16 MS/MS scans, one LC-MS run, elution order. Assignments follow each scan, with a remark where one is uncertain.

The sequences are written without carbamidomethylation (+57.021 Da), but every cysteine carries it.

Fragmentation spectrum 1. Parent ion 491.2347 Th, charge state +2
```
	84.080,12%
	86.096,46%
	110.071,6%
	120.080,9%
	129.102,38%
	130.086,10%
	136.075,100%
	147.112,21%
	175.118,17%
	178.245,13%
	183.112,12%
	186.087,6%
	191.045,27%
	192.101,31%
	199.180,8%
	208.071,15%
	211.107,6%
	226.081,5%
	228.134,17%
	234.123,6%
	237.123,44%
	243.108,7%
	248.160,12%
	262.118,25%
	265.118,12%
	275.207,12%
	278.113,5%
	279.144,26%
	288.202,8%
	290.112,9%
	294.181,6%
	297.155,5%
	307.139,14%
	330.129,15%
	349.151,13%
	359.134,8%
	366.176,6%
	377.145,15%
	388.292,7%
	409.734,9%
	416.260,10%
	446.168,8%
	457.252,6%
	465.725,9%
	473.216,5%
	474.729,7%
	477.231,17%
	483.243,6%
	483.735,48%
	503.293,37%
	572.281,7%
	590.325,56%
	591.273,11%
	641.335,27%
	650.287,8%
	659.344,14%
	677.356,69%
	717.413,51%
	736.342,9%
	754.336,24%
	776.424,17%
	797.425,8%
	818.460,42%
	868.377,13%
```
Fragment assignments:
y1 +K: 147.112
y2 +T: 248.160
y5 +GGD: 477.231
y6 +N: 591.273
y7 +Y: 754.336
y8 +N: 868.377
b2 +LN: 228.134
y1-H2O: 129.102
y1-NH3: 130.086
b2-NH3: 211.107
imm. K-NH3: 84.080
imm. L/I: 86.096
imm. Y: 136.075
Plausible peptides:
  LNYNGGDTK, 99%
Modified residues: none; Calculated monoisotopic mass: 980.4563 Da; Mass error: -1.5 ppm; Backbone bonds with an ion: 6 of 8

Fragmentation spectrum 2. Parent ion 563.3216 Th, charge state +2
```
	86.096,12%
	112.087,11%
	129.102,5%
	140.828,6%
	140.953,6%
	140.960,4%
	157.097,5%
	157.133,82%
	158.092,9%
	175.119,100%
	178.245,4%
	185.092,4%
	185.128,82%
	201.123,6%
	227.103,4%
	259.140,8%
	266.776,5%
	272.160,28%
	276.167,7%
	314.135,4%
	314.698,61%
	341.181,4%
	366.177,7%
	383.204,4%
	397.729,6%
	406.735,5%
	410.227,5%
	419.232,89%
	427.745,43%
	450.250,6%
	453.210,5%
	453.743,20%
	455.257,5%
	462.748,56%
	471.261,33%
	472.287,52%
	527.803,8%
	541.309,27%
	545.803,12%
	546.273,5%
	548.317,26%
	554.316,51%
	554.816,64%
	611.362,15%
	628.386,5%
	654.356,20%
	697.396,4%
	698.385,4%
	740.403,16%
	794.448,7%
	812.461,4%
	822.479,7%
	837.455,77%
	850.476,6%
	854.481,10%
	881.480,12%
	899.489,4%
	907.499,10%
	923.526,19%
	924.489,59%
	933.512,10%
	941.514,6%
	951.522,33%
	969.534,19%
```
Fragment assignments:
y1 +R: 175.119
y2 +T: 276.167
y4 +PV: 472.287
y5 +R: 628.386
y5^2+: 314.698
y7 +PE: 854.481
y7^2+: 427.745
y8 +S: 941.514
y8^2+: 471.261
y9^2+ +L: 527.803
b2 +AL: 185.128
b3 +S: 272.160
b6 +PER: 654.356
b8 +PV: 850.476
b9 +T: 951.522
y1-NH3: 158.092
y2-NH3: 259.140
y4-NH3: 455.257
y5-NH3: 611.362
y6-NH3: 740.403
y7-NH3: 837.455
y7-NH3^2+: 419.232
y8-NH3: 924.489
y8-NH3^2+: 462.748
b9-H2O: 933.512
a2: 157.133
a8: 822.479
a9: 923.526
precursor-H2O^2+: 554.316
internal-SP-CO: 157.097
internal-SP: 185.092
internal-LS: 201.123
internal-PE: 227.103
internal-SPE: 314.135
internal-PER: 383.204
imm. L/I: 86.096
imm. R-NH3: 112.087
precursor-H2O^2+ 13C: 554.816
Plausible peptides:
  ALSPERPVTR, 99%
Modified residues: none; Calculated monoisotopic mass: 1124.6302 Da; Mass error: -1.4 ppm; Backbone bonds with an ion: 7 of 9

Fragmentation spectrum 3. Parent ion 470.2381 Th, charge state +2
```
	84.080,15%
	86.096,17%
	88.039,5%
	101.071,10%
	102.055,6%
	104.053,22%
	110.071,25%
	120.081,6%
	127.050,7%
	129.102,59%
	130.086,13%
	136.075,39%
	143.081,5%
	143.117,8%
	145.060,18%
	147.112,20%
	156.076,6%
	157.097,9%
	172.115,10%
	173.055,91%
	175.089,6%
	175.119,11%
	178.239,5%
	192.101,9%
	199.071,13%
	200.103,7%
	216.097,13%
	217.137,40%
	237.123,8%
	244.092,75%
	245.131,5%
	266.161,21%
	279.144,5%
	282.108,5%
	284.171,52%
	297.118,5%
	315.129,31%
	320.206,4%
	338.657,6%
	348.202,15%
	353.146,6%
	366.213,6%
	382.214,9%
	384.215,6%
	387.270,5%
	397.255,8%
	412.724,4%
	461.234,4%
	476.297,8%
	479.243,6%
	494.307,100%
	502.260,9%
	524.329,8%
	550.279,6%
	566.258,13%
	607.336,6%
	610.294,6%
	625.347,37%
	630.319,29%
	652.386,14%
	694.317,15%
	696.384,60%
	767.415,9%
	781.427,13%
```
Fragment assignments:
y1 +K: 147.112
y2 +H: 284.171
y3 +I: 397.255
y4 +P: 494.307
y5 +M: 625.347
y6 +A: 696.384
y7 +A: 767.415
y7^2+: 384.215
y8^2+ +G: 412.724
b2 +DG: 173.055
b3 +A: 244.092
b4 +A: 315.129
y1-H2O: 129.102
y1-NH3: 130.086
y2-H2O: 266.161
y4-H2O: 476.297
b4-H2O: 297.118
a1: 88.039
a2: 145.060
a3: 216.097
precursor-H2O^2+: 461.234
internal-AA: 143.081
internal-GAA: 200.103
internal-PIH: 348.202
internal-MPIH: 479.243
imm. K-NH3: 84.080
imm. L/I: 86.096
imm. M: 104.053
imm. H: 110.071
Plausible peptides:
  DGAAMPIHK, 99%
Modified residues: none; Calculated monoisotopic mass: 938.4644 Da; Mass error: -2.9 ppm; Backbone bonds with an ion: 8 of 8

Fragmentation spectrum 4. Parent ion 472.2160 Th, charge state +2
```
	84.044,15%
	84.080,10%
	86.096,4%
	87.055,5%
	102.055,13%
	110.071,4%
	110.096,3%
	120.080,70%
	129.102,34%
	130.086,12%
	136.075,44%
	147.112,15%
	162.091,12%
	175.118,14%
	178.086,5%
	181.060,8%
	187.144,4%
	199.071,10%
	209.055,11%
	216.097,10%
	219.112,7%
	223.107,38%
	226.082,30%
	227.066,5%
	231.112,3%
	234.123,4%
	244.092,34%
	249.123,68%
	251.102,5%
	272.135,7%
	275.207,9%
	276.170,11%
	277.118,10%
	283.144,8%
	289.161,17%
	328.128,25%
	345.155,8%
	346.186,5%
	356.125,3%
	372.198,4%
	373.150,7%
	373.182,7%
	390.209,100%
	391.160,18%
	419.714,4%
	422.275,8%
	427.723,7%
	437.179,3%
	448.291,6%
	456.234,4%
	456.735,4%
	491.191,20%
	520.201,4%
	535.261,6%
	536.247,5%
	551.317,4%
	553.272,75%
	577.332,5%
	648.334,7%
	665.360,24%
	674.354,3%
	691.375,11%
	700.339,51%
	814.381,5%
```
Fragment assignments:
y1 +R: 175.118
y2 +N: 289.161
y3 +T: 390.209
y4 +Y: 553.272
y5 +F: 700.339
y6 +N: 814.381
b2 +EN: 244.092
b3 +F: 391.160
y2-NH3: 272.135
y3-H2O: 372.198
y3-NH3: 373.182
y4-H2O: 535.261
y4-NH3: 536.247
b2-H2O: 226.082
b2-NH3: 227.066
b3-H2O: 373.150
a1: 102.055
a2: 216.097
imm. E-H2O: 84.044
imm. N: 87.055
imm. F: 120.080
imm. Y: 136.075
Plausible peptides:
  ENFYTNR, 99%
Modified residues: none; Calculated monoisotopic mass: 942.4195 Da; Mass error: -2.2 ppm; Backbone bonds with an ion: 6 of 6

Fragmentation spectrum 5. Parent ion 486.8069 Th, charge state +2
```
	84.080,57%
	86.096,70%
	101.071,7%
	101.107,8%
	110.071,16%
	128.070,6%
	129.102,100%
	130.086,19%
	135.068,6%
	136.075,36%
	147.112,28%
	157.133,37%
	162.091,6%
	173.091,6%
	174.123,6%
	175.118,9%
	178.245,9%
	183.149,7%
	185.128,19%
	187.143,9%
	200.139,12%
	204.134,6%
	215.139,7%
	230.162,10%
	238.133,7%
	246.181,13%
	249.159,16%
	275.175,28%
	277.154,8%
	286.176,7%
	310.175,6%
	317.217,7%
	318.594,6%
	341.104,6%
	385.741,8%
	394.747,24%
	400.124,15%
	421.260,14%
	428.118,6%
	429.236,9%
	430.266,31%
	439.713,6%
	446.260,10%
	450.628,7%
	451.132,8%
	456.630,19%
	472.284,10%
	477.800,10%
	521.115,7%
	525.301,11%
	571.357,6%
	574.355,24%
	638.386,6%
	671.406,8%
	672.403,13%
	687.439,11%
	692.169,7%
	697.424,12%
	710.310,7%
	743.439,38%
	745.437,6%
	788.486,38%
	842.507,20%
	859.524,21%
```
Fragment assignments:
y1 +K: 147.112
y2 +G: 204.134
y3 +L: 317.217
y4 +E: 446.260
y5 +K: 574.355
y6 +I: 687.439
y7 +T: 788.486
y7^2+: 394.747
y8 +A: 859.524
y8^2+: 430.266
b2 +IA: 185.128
b3 +T: 286.176
y1-H2O: 129.102
y1-NH3: 130.086
y4-NH3: 429.236
y7-H2O^2+: 385.741
y8-H2O^2+: 421.260
b6-H2O: 638.386
a2: 157.133
precursor-H2O^2+: 477.800
internal-AT: 173.091
internal-TI-CO: 187.143
internal-TI: 215.139
imm. K-NH3: 84.080
imm. L/I: 86.096
imm. K: 101.107
Plausible peptides:
  IATIKELGK, 99%
Modified residues: none; Calculated monoisotopic mass: 971.6015 Da; Mass error: -2.3 ppm; Backbone bonds with an ion: 8 of 8

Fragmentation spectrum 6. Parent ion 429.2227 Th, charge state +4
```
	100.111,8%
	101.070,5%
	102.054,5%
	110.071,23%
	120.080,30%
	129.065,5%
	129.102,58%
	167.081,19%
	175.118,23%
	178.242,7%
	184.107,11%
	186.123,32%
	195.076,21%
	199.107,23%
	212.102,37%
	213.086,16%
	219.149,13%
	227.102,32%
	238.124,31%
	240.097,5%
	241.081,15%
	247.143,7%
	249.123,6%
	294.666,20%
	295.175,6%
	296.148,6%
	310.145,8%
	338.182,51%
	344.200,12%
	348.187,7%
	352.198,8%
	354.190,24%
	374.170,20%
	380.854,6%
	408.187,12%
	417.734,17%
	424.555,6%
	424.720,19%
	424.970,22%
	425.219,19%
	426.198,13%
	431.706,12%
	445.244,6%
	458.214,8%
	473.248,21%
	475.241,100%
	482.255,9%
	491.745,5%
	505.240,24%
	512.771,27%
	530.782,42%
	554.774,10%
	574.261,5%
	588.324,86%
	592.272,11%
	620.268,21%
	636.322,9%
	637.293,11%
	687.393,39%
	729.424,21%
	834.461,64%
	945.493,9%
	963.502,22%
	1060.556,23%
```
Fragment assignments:
y1 +R: 175.118
y2 +Y: 338.182
y3 +H: 475.241
y3^2+: 238.124
y4 +L: 588.324
y4^2+: 294.666
y5 +V: 687.393
y5^2+: 344.200
y6 +F: 834.461
y6^2+: 417.734
y7 +E: 963.502
y7^2+: 482.255
y8 +P: 1060.556
y8^2+: 530.782
y8^3+: 354.190
y10^3+ +PN: 424.555
y3-NH3: 458.214
y7-H2O: 945.493
y7-H2O^2+: 473.248
b2-H2O: 240.097
b2-NH3: 241.081
b4-NH3: 426.198
b6-NH3: 637.293
b8-H2O^2+: 431.706
b9-H2O^2+: 505.240
b10-H2O^2+: 554.774
a1: 101.070
precursor-H2O^4+: 424.720
precursor-NH3^4+: 424.970
internal-PN-CO: 184.107
internal-GK: 186.123
internal-PE-CO: 199.107
internal-PN: 212.102
internal-FV-CO: 219.149
internal-PE: 227.102
internal-FV: 247.143
internal-PEF: 374.170
imm. E: 102.054
imm. H: 110.071
imm. F: 120.080
precursor-NH3^4+ 13C: 425.219
Plausible peptides:
  QEGKPNPEFVLHYR, 99%
Modified residues: none; Calculated monoisotopic mass: 1712.8635 Da; Mass error: -1.0 ppm; Backbone bonds with an ion: 9 of 13

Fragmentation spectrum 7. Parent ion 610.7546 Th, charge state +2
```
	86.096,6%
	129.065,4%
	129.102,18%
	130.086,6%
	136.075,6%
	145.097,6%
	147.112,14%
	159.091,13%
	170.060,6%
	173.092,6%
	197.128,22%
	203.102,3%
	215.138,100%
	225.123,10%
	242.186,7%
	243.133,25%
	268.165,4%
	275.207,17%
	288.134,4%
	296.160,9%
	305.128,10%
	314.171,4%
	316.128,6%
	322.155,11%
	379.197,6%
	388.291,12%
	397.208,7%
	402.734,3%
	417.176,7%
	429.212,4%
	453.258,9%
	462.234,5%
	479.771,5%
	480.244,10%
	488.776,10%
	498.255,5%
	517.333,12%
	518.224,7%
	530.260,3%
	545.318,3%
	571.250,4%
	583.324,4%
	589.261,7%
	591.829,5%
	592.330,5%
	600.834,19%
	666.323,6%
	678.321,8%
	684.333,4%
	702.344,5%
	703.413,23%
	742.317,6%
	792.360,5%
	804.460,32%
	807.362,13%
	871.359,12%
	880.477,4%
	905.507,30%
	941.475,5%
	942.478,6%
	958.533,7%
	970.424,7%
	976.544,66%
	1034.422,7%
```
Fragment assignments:
y6: 742.317
y7 +E: 871.359
y8 +Y: 1034.422
y6-CH4SO: 678.321
y7-CH4SO: 807.362
y8-CH4SO: 970.424
a2: 322.155
imm. Y: 136.075
imm. W: 159.091
Plausible peptides:
  WYEAM[Oxidation]YGER, 90%
Modified residues: oxidation on M5; Calculated monoisotopic mass: 1219.4968 Da; Mass error: -1.8 ppm; Backbone bonds with an ion: 3 of 8
Likely also present: EIATTWEIKK (2+, m/z 609.84): y1 147.112, b2 243.133, y2 275.207, b3 314.171, y3 388.291, y4 517.333, b6 702.344, y5 703.413, y6 804.460, y7 905.507, y8 976.544

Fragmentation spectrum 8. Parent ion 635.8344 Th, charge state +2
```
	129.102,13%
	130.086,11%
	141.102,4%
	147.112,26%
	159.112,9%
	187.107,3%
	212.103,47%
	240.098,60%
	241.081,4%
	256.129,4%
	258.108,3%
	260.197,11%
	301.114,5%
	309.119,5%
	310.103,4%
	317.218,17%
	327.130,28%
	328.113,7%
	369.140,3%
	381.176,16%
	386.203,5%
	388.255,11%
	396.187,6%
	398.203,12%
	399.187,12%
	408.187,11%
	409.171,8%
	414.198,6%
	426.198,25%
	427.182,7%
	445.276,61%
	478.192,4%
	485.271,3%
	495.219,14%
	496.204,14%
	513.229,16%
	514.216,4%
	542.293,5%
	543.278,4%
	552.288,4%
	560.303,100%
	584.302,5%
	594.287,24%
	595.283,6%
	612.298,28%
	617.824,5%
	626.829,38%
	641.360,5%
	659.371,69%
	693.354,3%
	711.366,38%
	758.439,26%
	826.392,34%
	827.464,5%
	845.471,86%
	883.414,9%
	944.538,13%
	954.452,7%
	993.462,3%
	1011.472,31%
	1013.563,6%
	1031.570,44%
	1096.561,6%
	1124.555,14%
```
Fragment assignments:
y1 +K: 147.112
y2 +L: 260.197
y3 +G: 317.218
y4 +A: 388.255
y5 +G: 445.276
b2 +[Gln->pyro-Glu]-QE: 241.081
b3 +S: 328.113
b4 +V: 427.182
b5 +S: 514.216
b8 +VVN: 826.392
b9 +G: 883.414
b10 +A: 954.452
b11 +G: 1011.472
b12 +L: 1124.555
y1-H2O: 129.102
y1-NH3: 130.086
y6-NH3: 542.293
y7-NH3: 641.360
y9-NH3: 827.464
y11-NH3: 1013.563
b3-H2O: 310.103
b4-H2O: 409.171
b5-H2O: 496.204
b11-H2O: 993.462
a4: 399.187
a12: 1096.561
precursor-H2O^2+: 626.829
Plausible peptides:
  [Gln->pyro-Glu]-QESVSVVNGAGLK, 99%
Modified residues: cyclisation to pyroglutamate on the N-terminus; Calculated monoisotopic mass: 1269.6565 Da; Mass error: -1.8 ppm; Backbone bonds with an ion: 9 of 12

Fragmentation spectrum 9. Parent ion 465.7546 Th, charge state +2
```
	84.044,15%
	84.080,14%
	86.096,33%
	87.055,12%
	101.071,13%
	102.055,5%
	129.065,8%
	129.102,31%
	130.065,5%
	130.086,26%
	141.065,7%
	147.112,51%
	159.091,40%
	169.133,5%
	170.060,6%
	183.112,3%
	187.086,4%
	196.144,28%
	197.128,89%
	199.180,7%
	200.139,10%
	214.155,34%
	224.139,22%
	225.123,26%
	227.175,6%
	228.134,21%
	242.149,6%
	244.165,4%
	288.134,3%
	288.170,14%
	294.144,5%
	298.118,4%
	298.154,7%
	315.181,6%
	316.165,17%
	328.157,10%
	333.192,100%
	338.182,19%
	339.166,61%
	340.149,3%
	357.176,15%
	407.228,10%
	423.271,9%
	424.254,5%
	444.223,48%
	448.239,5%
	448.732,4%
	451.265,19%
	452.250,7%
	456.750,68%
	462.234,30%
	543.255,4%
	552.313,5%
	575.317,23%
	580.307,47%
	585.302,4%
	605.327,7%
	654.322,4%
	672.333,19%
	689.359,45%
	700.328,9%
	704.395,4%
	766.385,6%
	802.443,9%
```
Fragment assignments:
y1 +K: 147.112
y2 +W: 333.192
y3 +E: 462.234
y4 +L: 575.317
y5 +N: 689.359
y6 +L: 802.443
b2 +QL: 242.149
y1-H2O: 129.102
y1-NH3: 130.086
y2-H2O: 315.181
y2-NH3: 316.165
y3-H2O: 444.223
y5-NH3: 672.333
b2-H2O: 224.139
b2-NH3: 225.123
b3-H2O: 338.182
b3-NH3: 339.166
b4-H2O: 451.265
b4-NH3: 452.250
b5-H2O: 580.307
b6-H2O: 766.385
a1: 101.071
a2: 214.155
precursor-H2O^2+: 456.750
internal-LN-CO: 200.139
internal-LN: 228.134
internal-NLE: 357.176
internal-NLEW: 543.255
imm. E-H2O: 84.044
imm. K-NH3: 84.080
imm. L/I: 86.096
imm. N: 87.055
imm. E: 102.055
imm. W: 159.091
Plausible peptides:
  QLNLEWK, 99%
Modified residues: none; Calculated monoisotopic mass: 929.4971 Da; Mass error: -2.6 ppm; Backbone bonds with an ion: 6 of 6

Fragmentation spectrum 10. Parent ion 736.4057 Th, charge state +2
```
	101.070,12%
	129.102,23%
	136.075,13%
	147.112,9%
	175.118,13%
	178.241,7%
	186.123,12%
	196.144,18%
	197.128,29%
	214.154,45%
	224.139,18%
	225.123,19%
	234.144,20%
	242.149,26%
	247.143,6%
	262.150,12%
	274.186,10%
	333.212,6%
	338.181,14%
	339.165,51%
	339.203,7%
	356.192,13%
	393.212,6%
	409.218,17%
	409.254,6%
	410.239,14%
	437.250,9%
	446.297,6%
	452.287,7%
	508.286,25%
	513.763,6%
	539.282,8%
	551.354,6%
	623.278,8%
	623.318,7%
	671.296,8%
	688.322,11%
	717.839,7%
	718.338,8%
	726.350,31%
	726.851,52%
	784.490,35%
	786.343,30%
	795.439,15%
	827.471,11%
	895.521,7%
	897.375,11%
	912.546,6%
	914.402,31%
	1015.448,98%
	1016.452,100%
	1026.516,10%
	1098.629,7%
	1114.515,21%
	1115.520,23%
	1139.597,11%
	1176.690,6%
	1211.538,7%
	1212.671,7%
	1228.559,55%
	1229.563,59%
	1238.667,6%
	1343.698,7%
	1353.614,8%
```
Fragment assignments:
y1 +K: 147.112
y2 +S: 234.144
y3 +V: 333.212
y4 +L: 446.297
y7 +PIQ: 784.490
y8 +Q: 912.546
y9 +W: 1098.629
y10 +N: 1212.671
y11 +M: 1343.698
b5: 688.322
b8 +PIQ: 1026.516
b8^2+: 513.763
b9 +L: 1139.597
b10 +V: 1238.667
y1-H2O: 129.102
y8-NH3: 895.521
b5-NH3: 671.296
imm. Q: 101.070
Plausible peptides:
  KMNWQPIQLVSK, 90%
Modified residues: none; Calculated monoisotopic mass: 1470.8017 Da; Mass error: -3.3 ppm; Backbone bonds with an ion: 9 of 11

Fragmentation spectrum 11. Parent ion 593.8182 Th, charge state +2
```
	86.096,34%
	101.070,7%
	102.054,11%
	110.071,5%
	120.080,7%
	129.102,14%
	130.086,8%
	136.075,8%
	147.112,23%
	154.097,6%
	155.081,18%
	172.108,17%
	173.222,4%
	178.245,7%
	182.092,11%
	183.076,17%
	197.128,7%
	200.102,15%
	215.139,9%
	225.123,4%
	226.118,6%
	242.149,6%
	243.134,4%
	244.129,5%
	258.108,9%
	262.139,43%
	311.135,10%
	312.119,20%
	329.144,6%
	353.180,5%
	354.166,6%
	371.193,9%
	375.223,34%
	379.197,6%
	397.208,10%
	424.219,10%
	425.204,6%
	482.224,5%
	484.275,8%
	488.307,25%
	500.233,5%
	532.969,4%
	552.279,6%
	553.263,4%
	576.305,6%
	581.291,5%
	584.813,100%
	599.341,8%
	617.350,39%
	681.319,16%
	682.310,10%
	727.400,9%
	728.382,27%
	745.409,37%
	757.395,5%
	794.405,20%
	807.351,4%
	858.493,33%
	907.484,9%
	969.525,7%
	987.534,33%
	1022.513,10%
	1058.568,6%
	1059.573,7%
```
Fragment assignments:
y1 +K: 147.112
y2 +D: 262.139
y3 +L: 375.223
y4 +I: 488.307
y5 +E: 617.350
y6 +Q: 745.409
y7 +L: 858.493
y8 +E: 987.534
y9 +A: 1058.568
b2 +QA: 200.102
b3 +E: 329.144
y1-H2O: 129.102
y1-NH3: 130.086
y2-H2O: 244.129
y5-H2O: 599.341
y6-H2O: 727.400
y6-NH3: 728.382
y8-H2O: 969.525
b2-H2O: 182.092
b2-NH3: 183.076
b3-H2O: 311.135
b3-NH3: 312.119
b4-H2O: 424.219
b4-NH3: 425.204
b5-H2O: 552.279
b5-NH3: 553.263
b6-H2O: 681.319
b6-NH3: 682.310
b7-H2O: 794.405
b8-H2O: 907.484
b9-H2O: 1022.513
a1: 101.070
a2: 172.108
precursor-H2O^2+: 584.813
internal-EL-CO: 215.139
internal-EL-H2O: 225.123
internal-LQ: 242.149
internal-EL: 243.134
internal-QE: 258.108
internal-ELQ-H2O: 353.180
internal-ELQ: 371.193
internal-LQEI: 484.275
internal-ELQE: 500.233
imm. L/I: 86.096
imm. E: 102.054
y9 13C: 1059.573
Plausible peptides:
  QAELQEILDK, 99%
Modified residues: none; Calculated monoisotopic mass: 1185.6241 Da; Mass error: -1.9 ppm; Backbone bonds with an ion: 9 of 9

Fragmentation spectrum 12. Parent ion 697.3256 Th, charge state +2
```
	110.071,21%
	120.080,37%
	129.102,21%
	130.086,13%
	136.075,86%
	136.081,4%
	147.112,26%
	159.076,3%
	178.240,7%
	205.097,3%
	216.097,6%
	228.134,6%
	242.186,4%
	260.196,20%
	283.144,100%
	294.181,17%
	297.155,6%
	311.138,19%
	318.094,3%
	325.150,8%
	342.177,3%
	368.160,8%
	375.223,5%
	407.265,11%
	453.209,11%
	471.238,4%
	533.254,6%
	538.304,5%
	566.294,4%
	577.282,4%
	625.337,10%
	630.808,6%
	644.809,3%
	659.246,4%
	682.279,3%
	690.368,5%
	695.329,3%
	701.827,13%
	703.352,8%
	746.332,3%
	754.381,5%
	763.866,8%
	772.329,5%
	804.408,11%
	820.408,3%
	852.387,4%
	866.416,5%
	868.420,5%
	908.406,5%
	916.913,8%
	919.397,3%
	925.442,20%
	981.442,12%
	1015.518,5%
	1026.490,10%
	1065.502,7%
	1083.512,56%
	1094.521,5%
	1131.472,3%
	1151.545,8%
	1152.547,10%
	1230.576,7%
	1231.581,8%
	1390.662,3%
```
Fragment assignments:
y1 +K: 147.112
y2 +F: 294.181
y3 +L: 407.265
y4 +M: 538.304
y5 +S: 625.337
y6 +E: 754.381
y7 +N: 868.420
y8 +G: 925.442
y9 +T: 1026.490
y10 +G: 1083.512
y11 +F: 1230.576
b2 +YF: 311.138
b3 +G: 368.160
y1-H2O: 129.102
y1-NH3: 130.086
y10-H2O: 1065.502
y10-H2O^2+: 533.254
a2: 283.144
internal-GT: 159.076
internal-FG: 205.097
internal-GTG: 216.097
imm. F: 120.080
imm. Y: 136.075
y11 13C: 1231.581
Plausible peptides:
  YFGTGNESMLFK, 99%
Modified residues: none; Calculated monoisotopic mass: 1392.6384 Da; Mass error: -1.2 ppm; Backbone bonds with an ion: 11 of 11

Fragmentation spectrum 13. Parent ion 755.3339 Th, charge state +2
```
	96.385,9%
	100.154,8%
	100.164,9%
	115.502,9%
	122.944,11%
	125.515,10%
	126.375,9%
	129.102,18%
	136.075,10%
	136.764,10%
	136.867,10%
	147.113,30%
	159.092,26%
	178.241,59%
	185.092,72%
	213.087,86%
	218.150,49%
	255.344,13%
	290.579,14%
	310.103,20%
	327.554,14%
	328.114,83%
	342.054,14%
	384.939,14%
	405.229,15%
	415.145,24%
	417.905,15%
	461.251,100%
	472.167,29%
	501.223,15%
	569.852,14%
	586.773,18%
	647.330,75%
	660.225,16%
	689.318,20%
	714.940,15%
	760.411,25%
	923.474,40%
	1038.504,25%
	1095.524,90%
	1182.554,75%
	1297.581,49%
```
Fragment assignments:
y1 +K: 147.113
y2 +A: 218.150
y4 +GW: 461.251
y5 +W: 647.330
y6 +L: 760.411
y7 +Y: 923.474
y8 +D: 1038.504
y9 +G: 1095.524
y10 +S: 1182.554
y11 +D: 1297.581
b2 +DP: 213.087
b3 +D: 328.114
b4 +S: 415.145
b5 +G: 472.167
y1-H2O: 129.102
b3-H2O: 310.103
a2: 185.092
internal-WGWA: 501.223
imm. Y: 136.075
imm. W: 159.092
Plausible peptides:
  DPDSGDYLWGWAK, 99%
Modified residues: none; Calculated monoisotopic mass: 1508.6572 Da; Mass error: -2.6 ppm; Backbone bonds with an ion: 10 of 12

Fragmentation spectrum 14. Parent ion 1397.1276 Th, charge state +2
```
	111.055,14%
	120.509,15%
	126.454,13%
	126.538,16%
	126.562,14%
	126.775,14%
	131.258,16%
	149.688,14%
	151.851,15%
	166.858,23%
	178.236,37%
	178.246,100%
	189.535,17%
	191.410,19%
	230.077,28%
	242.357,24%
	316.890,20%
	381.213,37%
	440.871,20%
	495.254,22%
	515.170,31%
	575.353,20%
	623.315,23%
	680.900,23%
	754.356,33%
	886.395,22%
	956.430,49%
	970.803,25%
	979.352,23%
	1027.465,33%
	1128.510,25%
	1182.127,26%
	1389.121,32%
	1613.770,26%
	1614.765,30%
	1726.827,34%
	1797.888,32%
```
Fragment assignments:
y3 +YAK: 381.213
y4 +N: 495.254
y5 +Q: 623.315
y6 +M: 754.356
y8 +AM: 956.430
y9 +A: 1027.465
y10 +T: 1128.510
y14: 1613.770
y16 +AL: 1797.888
b2 +DN: 230.077
b5-H2O: 515.170
b8-NH3: 979.352
y14 13C: 1614.765
Plausible peptides:
  DNSSEWNYALDKELTAAMMQNYAK, 90%
Modified residues: none; Calculated monoisotopic mass: 2792.2422 Da; Mass error: -0.5 ppm; Backbone bonds with an ion: 10 of 23

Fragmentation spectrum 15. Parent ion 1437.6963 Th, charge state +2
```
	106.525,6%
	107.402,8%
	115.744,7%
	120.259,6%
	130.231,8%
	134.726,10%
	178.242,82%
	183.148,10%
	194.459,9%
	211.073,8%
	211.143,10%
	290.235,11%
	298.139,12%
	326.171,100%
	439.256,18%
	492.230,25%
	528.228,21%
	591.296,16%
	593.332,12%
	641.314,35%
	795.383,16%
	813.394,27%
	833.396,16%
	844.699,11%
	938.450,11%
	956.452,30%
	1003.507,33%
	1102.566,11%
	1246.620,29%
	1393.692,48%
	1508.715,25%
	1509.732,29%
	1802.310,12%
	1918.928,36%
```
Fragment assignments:
y4: 492.230
y5 +V: 591.296
y7 +NQ: 833.396
y9 +GI: 1003.507
y10 +V: 1102.566
y12 +GS: 1246.620
y13 +F: 1393.692
y14 +D: 1508.715
y18: 1918.928
b9: 956.452
b9-H2O: 938.450
internal-AEP: 298.139
internal-PID: 326.171
internal-PIDI: 439.256
Plausible peptides:
  SEPIDITAEPAELDFGSVGINQVSEEK, 90%
Modified residues: none; Calculated monoisotopic mass: 2873.3818 Da; Mass error: -1.3 ppm; Backbone bonds with an ion: 9 of 26

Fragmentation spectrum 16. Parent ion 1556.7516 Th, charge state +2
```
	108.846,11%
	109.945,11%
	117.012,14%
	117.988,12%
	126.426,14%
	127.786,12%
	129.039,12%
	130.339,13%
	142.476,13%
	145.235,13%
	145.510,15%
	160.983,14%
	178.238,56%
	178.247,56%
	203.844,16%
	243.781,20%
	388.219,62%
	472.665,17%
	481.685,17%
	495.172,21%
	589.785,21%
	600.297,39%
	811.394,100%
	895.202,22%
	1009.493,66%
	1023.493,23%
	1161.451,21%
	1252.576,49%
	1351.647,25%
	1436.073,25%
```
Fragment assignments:
y4: 388.219
y6 +PD: 600.297
y8 +PN: 811.394
y10 +PT: 1009.493
y12 +NE: 1252.576
y13 +V: 1351.647
internal-SEDY: 495.172
Plausible peptides:
  VSEDYLFSQITTYTLVNEPTPNPDPSGK, 60%
  another sequence or form, 40%

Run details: The sample was taken from Prevotella intermedia ATCC 25611 = DSM 20706. Sample details: strain: ATCC 25611; medium: brain-heart infusion and tryptic soy broth with hemin, vitamin K and cysteine; time: 24 h growth. Enzyme used for proteolysis: trypsin. Fragmentation by HCD; spectra measured on Orbitrap Fusion Lumos.